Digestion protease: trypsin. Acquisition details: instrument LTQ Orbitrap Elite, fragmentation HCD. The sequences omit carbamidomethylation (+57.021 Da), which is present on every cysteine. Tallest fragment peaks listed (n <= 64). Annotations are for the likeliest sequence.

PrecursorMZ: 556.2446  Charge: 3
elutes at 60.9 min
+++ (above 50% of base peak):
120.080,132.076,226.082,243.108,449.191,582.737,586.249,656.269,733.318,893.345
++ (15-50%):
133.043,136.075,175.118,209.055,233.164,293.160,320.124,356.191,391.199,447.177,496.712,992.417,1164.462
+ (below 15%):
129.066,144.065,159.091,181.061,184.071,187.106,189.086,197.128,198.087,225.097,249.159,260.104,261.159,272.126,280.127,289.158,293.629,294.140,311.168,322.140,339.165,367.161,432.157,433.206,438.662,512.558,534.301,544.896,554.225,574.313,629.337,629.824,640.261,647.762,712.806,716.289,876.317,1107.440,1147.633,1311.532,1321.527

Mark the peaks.
y1 at 175.118 | y2 at 289.158 | y3 at 449.191 | y3++ at 225.097 | y4 at 586.249 | y4++ at 293.629 | y5 at 733.318 | y5++ at 367.161 | y6 at 893.345 | y6++ at 447.177 | y7 at 992.417 | y7++ at 496.712 | y8 at 1107.440 | y8++ at 554.225 | y9 at 1164.462 | y9++ at 582.737 | y10 at 1311.532 | y10++ at 656.269 | y11++ at 712.806 | b2 at 243.108 | b3 at 356.191 | y5-NH3 at 716.289 | y6-NH3 at 876.317 | y6-NH3++ at 438.662 | y10-NH3++ at 647.762 | b2-NH3 at 226.082 | b3-NH3 at 339.165 | internal LF-CO at 233.164 | internal VC at 260.104 | internal LF at 261.159 | internal FGD at 320.124 | internal LFGD at 433.206 | F immonium at 120.080 | C(cam) immonium at 133.043

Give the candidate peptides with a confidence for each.
NQLFGDVCFHCNR
Estimated probability: 0.99
Also possible: none in contention

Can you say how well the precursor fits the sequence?
Error -1.2 ppm vs. calculated m/z 556.2453.

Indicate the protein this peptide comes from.
LIM and senescent cell antigen-like-containing domain protein 1 (LIMS1, P48059), residues 245 to 257.

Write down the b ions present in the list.
b2 and b3.